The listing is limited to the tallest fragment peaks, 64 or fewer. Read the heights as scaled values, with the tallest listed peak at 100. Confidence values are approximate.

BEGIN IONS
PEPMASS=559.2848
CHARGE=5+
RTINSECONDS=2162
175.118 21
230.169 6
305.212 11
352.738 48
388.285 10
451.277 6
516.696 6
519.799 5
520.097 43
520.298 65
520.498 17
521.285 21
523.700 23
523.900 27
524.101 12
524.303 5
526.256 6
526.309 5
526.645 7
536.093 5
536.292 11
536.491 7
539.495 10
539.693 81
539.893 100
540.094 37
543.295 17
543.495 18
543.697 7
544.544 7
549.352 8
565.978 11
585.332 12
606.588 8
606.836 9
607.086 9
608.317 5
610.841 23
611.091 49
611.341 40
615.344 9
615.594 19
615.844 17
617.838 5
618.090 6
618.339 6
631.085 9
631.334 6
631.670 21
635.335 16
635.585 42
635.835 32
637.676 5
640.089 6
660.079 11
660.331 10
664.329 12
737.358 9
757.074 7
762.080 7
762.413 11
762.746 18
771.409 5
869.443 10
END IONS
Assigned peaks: 175.118 is y1 +R; 352.738 is y3++ +PK(tmtpro); 521.285 is b2 +(tmtpro)-TD; 608.317 is b3 +S; 737.358 is b4 +E; 585.332 is b5++ +K(tmtpro); 451.277 is y5-H3PO4++; 539.693 is p-H3PO4^5; 305.212 is cleaved tag; 539.893 is p-H3PO4^5 iso1; 540.094 is p-H3PO4^5 iso2
Candidates, best first:
  (tmtpro)-TDSEK(tmtpro)PFRGS(ph)QS(ph)PK(tmtpro)R	almost certain, 98%
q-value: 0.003 | Order not shown by the fragments: T1-D2, P6-S12, P13-K14

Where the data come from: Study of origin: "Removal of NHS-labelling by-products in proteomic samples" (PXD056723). Organisms in this study: Homo sapiens and Bos taurus. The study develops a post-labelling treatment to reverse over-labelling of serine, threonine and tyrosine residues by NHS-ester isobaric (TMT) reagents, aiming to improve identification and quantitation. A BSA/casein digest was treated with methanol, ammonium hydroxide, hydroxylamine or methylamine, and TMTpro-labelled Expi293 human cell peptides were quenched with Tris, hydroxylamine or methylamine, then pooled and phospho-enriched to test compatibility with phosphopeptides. Conditions of this sample: strain: Expi293; material: cell line tryptic peptides; treatment: pooled quench conditions; extract: phosphopeptide enriched (Zr IMAC); pooled channels: Tris, hydroxylamine, methylamine quench. Peptides were generated by digestion with trypsin. Mass spectrometer: Orbitrap Ascend. Fragmentation method: HCD.